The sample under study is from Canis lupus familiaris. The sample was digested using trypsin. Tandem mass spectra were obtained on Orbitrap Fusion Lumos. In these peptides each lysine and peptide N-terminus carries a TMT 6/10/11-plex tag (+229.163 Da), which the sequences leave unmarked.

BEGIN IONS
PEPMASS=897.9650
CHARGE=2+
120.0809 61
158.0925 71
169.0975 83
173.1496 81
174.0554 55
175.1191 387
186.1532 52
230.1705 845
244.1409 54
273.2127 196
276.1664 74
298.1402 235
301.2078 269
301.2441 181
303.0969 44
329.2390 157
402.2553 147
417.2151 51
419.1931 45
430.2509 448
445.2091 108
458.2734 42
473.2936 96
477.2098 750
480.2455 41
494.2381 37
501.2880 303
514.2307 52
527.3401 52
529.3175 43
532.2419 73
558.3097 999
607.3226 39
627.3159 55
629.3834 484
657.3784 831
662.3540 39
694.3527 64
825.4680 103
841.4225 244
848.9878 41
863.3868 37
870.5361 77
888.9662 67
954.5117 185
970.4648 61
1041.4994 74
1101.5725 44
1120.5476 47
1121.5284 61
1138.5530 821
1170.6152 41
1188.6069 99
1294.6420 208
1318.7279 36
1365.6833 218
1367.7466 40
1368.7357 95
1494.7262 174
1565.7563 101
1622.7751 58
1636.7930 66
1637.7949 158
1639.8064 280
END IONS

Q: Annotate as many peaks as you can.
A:
120.0809 → Imm-F
158.0925 → y1-NH3
169.0975 → int. PA
175.1191 → y1
230.1705 → intact tag
273.2127 → a1
276.1664 → y2
298.1402 → int. PAE
301.2078 → b1
402.2553 → a2
419.1931 → int. SIW[+31.9898]
430.2509 → b2
445.2091 → int. PAEF
473.2936 → a3
477.2098 → y3-NH3
494.2381 → y3
501.2880 → b3
532.2419 → int. PAEFS
558.3097 → b4
607.3226 → y4
629.3834 → a5
657.3784 → b5
694.3527 → y5
825.4680 → b7
841.4225 → y6
888.9662 → precursor-H2O++
954.5117 → b8
970.4648 → y7
1041.4994 → y8
1101.5725 → b9
1120.5476 → y9-H2O
1121.5284 → y9-NH3
1138.5530 → y9
1188.6069 → b10
1294.6420 → y11
1365.6833 → y12
1494.7262 → y13

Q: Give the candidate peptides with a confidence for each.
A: AEAGVPAEFSIW[+31.9898]TR
Est. probability: 90%

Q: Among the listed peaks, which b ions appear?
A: b1, b2, b3, b4, b5, b7, b8, b9 and b10.

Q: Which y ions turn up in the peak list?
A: y1, y2, y3, y4, y5, y6, y7, y8, y9, y11, y12 and y13.

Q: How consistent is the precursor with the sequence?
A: The mass error is +0.2 ppm, as the calculated m/z is 897.9648.

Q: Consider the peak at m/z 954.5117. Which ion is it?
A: The identity of the m/z 954.5117 peak is b8: the first 8 residues (AEAGVPAE), charge 1+.